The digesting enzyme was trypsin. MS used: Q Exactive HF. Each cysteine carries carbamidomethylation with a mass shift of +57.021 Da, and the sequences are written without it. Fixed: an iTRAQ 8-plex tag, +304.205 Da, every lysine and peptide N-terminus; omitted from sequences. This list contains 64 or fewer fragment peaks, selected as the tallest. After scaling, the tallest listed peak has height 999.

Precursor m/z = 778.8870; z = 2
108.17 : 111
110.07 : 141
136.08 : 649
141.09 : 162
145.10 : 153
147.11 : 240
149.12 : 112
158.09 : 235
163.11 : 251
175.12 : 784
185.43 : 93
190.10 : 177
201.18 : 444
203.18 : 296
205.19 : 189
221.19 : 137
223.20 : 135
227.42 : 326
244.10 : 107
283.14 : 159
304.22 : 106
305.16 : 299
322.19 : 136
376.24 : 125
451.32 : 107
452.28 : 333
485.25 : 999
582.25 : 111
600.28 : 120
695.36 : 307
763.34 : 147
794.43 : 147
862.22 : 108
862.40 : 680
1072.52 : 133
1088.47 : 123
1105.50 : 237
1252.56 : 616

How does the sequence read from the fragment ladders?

The precursor sits at m/z 778.8870 with charge 2+, so the neutral mass is 1555.759 Da.

Reading from the C-terminal end, the y series starts at water plus a proton (19.018):
y1 175.12: +156.10 = R
y2 322.19: +147.07 = F
y3 485.25: +163.06 = Y
y4 600.28: +115.03 = D
y5 763.34: +163.06 = Y
y6 862.40: +99.06 = V
y8 1105.50: +243.10 = a gap, perhaps D + Q, or E + N, or G + W
MH+ minus the last y ion: 451.27 = F with the terminal +304.21

Reading from the N-terminal end, the b series starts at a proton (1.007):
b1 452.28: +451.27 = F with the terminal +304.21
b3 695.36: +243.08 = a gap, perhaps D + Q, or E + N
b4 794.43: +99.07 = V
b6 1072.52: +278.09 = a gap, perhaps D + Y, or F + M, or M + M(+15.99)
Subtract the last b ion from the whole peptide (MH+, less water): 466.24 = an unassigned stretch

Together the steps give F[gap 243.08]VYDYFR, with each open stretch written as its mass.

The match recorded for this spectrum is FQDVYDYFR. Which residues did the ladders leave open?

243.08 = QD (calculated 243.086)
Its calculated mass is 1555.761 Da, and the precursor gives 1555.759.

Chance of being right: 0.99
Interpreted peaks:
ion	m/z
imm(Y)	136.08
y1-NH3	158.09
y1	175.12
y2-NH3	305.16
y2	322.19
b1	452.28
y3	485.25
y4	600.28
b3	695.36
y5	763.34
b4	794.43
y6	862.40
b6	1072.52
y8-NH3	1088.47
y8	1105.50